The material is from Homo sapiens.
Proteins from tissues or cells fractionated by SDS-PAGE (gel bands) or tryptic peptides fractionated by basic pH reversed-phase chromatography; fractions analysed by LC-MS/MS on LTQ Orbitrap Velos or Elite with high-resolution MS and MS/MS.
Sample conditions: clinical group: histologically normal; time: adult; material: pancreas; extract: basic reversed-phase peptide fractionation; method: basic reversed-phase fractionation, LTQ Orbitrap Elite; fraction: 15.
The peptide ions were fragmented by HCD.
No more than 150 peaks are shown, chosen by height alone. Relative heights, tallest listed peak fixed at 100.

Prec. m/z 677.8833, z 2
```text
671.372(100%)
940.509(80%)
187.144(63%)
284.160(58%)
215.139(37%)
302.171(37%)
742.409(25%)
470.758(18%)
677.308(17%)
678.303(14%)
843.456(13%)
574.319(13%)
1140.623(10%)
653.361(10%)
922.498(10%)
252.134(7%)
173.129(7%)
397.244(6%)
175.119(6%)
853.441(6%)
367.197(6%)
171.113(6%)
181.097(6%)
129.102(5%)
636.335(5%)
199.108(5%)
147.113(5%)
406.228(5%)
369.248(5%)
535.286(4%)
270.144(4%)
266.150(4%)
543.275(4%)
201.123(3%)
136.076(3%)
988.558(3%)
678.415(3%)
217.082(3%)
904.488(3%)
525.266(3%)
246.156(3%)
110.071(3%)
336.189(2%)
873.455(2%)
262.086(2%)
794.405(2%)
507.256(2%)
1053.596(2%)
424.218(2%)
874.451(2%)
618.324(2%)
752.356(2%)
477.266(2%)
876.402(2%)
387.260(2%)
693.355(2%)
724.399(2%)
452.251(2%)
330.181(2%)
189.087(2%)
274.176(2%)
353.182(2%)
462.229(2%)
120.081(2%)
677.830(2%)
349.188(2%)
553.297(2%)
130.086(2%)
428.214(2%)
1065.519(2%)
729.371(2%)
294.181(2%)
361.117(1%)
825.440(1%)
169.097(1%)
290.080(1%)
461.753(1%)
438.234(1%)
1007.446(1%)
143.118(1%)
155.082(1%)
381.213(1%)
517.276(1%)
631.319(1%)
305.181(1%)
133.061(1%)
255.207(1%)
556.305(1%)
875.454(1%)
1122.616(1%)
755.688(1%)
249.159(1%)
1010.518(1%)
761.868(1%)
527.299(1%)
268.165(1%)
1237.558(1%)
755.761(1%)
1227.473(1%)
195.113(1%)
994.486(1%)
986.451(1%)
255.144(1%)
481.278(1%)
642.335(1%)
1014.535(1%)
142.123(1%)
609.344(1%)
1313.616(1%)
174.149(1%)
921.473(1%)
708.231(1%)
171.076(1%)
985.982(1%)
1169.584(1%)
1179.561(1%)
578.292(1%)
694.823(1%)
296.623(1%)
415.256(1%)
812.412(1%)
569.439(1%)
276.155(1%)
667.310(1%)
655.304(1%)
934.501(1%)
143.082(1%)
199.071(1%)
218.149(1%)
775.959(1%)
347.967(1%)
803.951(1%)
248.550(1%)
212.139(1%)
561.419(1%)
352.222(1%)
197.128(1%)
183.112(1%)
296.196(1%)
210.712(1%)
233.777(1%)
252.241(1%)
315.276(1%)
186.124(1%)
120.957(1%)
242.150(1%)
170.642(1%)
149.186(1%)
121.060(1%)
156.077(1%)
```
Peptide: TISLPTAPPATGTK
Confidence: 0.99
Modified residues: none | Molecular formula: C60H103N15O20 | Mass error: +1.2 ppm | Cleavages seen: 11 of 13 | Protein match: Serine protease 1 (PRSS1, P07477) | Location: 125-138 | Taxon: Homo sapiens | Measured neutral mass: 1353.752 Da | Residues whose order the peaks leave open: T1-I2, G12-T13
Assignments: [(129.102, "y1-H2O"), (130.086, "y1-NH3"), (147.113, "y1"), (169.097, "int AP"), (171.113, "int PT-CO"), (173.129, "int IS-CO"), (181.097, "int PT-H2O"), (183.112, "int IS-H2O"), (187.144, "a2"), (195.113, "int PP"), (197.128, "b2-H2O"), (199.108, "int PT"), (201.123, "int IS"), (215.139, "b2"), (252.134, "int PTA-H2O"), (266.150, "int APP"), (270.144, "int PTA"), (274.176, "a3"), (284.160, "b3-H2O"), (302.171, "b3"), (305.181, "y3"), (336.189, "y7 2+"), (367.197, "int PTAP"), (387.260, "a4"), (397.244, "b4-H2O"), (406.228, "y4"), (415.256, "b4"), (424.218, "int PPATG"), (428.214, "int PATGT"), (461.753, "y10-H2O 2+"), (470.758, "y10 2+"), (477.266, "y5"), (525.266, "int PPATGT"), (527.299, "y11 2+"), (535.286, "int PTAPPA"), (556.305, "y6-H2O"), (574.319, "y6"), (653.361, "y7-H2O"), (671.372, "y7"), (724.399, "y8-H2O"), (742.409, "y8"), (825.440, "y9-H2O"), (843.456, "y9"), (922.498, "y10-H2O"), (940.509, "y10"), (1053.596, "y11"), (1122.616, "y12-H2O"), (1140.623, "y12")]